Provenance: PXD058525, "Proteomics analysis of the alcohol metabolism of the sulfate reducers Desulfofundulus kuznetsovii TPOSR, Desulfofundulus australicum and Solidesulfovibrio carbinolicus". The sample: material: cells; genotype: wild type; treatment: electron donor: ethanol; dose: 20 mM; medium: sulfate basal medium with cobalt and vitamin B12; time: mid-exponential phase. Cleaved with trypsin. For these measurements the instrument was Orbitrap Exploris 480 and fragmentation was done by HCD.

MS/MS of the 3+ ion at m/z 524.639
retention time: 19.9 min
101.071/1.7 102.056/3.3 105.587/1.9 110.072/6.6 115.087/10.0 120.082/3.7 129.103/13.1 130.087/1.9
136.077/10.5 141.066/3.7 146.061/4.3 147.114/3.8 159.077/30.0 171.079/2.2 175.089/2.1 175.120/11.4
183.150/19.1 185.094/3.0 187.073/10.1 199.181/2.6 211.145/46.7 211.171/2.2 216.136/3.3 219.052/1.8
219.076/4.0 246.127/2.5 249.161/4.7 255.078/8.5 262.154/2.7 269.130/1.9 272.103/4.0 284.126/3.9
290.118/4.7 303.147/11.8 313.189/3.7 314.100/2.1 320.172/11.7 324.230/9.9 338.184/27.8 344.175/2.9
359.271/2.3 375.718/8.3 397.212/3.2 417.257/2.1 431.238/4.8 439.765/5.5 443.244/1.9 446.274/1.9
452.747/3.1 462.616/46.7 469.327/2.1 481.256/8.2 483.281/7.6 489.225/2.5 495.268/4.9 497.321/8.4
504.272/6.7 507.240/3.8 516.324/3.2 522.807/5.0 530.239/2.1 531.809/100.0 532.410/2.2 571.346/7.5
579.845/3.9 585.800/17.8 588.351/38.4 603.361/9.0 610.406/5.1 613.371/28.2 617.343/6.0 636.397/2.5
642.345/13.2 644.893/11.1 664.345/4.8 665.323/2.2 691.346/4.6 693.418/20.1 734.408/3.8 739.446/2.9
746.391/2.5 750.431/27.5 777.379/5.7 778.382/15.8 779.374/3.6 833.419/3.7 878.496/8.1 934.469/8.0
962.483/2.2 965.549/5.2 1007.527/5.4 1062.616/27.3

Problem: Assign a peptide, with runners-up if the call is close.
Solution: DAPLIPSKFSVNKR - near certain

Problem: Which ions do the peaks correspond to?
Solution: 175.120 is y(1), 417.257 is y(3), 516.324 is y(4), 603.361 is y(5), 750.431 is y(6), 375.718 is y(6)²⁺, 439.765 is y(7)²⁺, 965.549 is y(8), 483.281 is y(8)²⁺, 1062.616 is y(9), 531.809 is y(9)²⁺, 588.351 is y(10)²⁺, 644.893 is y(11)²⁺, 693.418 is y(12)²⁺, 462.616 is y(12)³⁺, 187.073 is b(2), 284.126 is b(3), 397.212 is b(4), 522.807 is y(9)-H2O²⁺, 579.845 is y(10)-NH3²⁺, 159.077 is a(2), 183.150 is internal PL-CO, 185.094 is internal PS, 211.145 is internal PL, 216.136 is internal SK, 313.189 is internal PSK, 324.230 is internal PLI, 120.082 is imm F